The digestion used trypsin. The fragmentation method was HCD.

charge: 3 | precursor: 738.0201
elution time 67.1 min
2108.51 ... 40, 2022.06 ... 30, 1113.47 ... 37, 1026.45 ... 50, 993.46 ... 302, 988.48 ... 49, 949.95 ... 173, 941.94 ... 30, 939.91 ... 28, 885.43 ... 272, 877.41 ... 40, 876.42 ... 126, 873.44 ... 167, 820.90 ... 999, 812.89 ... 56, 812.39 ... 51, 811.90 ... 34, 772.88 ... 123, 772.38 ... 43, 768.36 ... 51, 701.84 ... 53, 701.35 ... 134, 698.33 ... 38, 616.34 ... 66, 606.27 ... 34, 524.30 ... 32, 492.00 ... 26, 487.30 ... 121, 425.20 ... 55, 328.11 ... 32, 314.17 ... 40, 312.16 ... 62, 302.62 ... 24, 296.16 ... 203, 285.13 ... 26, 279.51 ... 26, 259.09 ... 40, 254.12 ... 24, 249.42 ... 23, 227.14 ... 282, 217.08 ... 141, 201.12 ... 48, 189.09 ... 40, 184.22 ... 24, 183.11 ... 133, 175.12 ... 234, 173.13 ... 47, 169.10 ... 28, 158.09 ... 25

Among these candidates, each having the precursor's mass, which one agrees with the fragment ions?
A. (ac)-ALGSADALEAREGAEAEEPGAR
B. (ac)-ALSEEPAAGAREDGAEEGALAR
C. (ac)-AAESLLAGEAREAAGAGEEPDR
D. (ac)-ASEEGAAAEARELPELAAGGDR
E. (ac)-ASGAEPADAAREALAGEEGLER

B, which is (ac)-ALSEEPAAGAREDGAEEGALAR. Totals of matched b and y ions: 3 for A, 12 for B, 2 for C, 2 for D and 1 for E.

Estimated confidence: 0.99
Interpreted peaks:
  175.12 y1
  487.30 y5
  616.34 y6
  873.44 y9
  988.48 y10
  772.38 y16++
  820.90 y17++
  885.43 y18++
  949.95 y19++
  993.46 y20++
  227.14 b2
  314.17 b3
  158.09 y1-NH3
  811.90 y17-H2O++
  812.39 y17-NH3++
  876.42 y18-H2O++
  296.16 b3-H2O
  425.20 b4-H2O
  169.10 int(PA)
  173.13 int(LS-CO)
  183.11 int(LS-H2O)
  189.09 int(SE-CO)
  201.12 int(LS)
  217.08 int(SE)
  259.09 int(EE)
  524.30 int(PAAGAR)